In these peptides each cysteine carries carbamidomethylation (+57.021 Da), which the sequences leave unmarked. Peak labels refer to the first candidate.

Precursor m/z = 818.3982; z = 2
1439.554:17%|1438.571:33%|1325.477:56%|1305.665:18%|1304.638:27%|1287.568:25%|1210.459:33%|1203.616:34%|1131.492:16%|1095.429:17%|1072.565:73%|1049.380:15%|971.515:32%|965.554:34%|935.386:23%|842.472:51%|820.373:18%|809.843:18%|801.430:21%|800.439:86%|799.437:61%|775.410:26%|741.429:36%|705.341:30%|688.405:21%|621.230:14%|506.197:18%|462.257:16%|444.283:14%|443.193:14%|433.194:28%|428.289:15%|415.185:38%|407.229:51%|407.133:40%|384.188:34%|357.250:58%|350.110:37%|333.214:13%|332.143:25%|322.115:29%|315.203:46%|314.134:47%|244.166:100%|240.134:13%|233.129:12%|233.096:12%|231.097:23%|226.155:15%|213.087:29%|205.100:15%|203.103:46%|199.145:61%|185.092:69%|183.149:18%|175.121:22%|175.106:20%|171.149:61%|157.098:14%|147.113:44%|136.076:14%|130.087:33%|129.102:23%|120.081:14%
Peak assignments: {"129.10": "y1-H2O+", "130.09": "y1-NH3+", "147.11": "y1+", "175.11": "a2+", "185.09": "b2-H2O+", "203.10": "b2+", "226.16": "y2-H2O+", "244.17": "y2+", "314.13": "b3-H2O+", "315.20": "y3+", "332.14": "b3+", "415.19": "b4-H2O+", "428.29": "y4+", "433.19": "b4+", "741.43": "y7+", "842.47": "y8+", "971.52": "y9+", "1072.57": "y10+", "1203.62": "y11+"}
Top hit: TTETMTETGQQLAPK
How sure: secure
Alternatives: none found
Modifications: none | Molecular formula: C67H114N18O27S | Error: -0.2 ppm | Backbone bonds with an ion: 11 of 14 | Neutral mass: 1634.782 Da | Residues whose order the peaks leave open: G9-Q11

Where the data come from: Enzymatic digestion was performed using trypsin. Fragmentation type: HCD.